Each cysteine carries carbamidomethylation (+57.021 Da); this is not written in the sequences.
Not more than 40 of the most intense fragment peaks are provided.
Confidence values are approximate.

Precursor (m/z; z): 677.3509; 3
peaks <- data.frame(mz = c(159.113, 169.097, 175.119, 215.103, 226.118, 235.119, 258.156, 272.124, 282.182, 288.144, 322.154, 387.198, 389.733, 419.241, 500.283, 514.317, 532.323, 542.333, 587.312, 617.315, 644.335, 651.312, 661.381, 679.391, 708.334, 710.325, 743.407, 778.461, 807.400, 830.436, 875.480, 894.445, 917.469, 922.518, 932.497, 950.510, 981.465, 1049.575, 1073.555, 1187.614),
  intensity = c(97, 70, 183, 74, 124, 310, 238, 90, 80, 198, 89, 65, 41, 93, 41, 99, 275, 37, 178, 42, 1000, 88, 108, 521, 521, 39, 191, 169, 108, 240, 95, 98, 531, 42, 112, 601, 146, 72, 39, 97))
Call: no reliable match

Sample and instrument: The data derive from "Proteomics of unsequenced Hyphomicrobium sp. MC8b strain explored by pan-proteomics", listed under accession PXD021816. Material from Hyphomicrobium sp. MC8b was analysed. Sample details: strain: MC8b; material: cells; medium: mineral minimal medium; time: exponential phase; genome: PRJEB40967. The protease here was trypsin. Note that the instrument was Q Exactive HF.